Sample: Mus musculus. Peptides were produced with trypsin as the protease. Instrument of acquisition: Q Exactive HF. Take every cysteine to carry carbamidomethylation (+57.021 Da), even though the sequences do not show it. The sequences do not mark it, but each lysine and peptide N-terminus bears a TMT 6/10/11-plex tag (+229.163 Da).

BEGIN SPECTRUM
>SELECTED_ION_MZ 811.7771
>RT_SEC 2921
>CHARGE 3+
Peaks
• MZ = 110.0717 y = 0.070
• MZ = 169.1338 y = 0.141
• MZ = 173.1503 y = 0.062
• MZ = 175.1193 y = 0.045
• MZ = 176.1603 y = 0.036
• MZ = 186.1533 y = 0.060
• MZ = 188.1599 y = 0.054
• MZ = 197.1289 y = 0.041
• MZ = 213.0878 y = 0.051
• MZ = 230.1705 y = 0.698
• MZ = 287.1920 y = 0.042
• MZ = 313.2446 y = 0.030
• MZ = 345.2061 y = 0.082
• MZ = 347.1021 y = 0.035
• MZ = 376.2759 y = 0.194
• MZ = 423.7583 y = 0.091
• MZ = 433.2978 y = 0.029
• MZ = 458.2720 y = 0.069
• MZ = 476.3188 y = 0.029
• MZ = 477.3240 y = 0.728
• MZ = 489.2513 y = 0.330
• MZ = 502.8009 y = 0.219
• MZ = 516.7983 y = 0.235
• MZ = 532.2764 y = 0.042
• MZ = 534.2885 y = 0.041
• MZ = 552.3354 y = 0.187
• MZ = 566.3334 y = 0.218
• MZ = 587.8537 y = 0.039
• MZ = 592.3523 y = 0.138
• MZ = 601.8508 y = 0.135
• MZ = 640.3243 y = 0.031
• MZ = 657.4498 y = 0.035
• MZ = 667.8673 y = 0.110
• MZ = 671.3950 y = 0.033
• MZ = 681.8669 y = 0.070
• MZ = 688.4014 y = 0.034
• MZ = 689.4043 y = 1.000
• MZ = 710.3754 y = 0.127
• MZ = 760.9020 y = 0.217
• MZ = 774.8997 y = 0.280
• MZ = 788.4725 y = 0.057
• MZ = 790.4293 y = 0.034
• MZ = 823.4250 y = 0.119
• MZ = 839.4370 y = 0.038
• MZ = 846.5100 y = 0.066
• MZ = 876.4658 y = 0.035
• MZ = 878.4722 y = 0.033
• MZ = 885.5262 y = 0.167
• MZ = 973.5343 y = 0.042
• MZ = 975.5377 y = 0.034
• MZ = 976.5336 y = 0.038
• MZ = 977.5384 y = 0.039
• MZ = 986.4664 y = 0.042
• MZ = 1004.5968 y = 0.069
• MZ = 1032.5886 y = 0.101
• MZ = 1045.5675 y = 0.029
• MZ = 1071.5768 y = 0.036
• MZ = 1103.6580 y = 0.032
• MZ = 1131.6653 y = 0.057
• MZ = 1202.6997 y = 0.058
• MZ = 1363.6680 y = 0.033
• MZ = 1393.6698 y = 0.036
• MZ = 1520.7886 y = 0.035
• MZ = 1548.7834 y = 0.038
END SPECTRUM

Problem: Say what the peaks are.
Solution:
  689.40 y4
  477.32 y2
  230.17 cleaved tag
  489.25 b3
  774.90 b10++
  516.80 b5++
  566.33 b6++
  376.28 y1
  885.53 y6
  169.13 internal PV-CO
  592.35 y3
  601.85 b7++
  710.38 b9++
  823.43 b11++
  1032.59 b5
  423.76 b4++
  345.21 y4++
  681.87 b8++
  1004.60 a5
  846.51 b4
  1202.70 b7
  788.47 y5
  1131.67 b6
  213.09 internal PD
  287.19 b1
  197.13 internal PV
  1548.78 b10
  347.10 internal CGE
  1520.79 a10
  671.40 y4-H2O
  1103.66 a6

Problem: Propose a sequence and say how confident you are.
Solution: GSDKWVACGEPVPDTK, very strong, 99%

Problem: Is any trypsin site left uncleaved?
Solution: 1, namely after K4.

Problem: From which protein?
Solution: Titin (Ttn, A2ASS6), residues 15419 to 15434.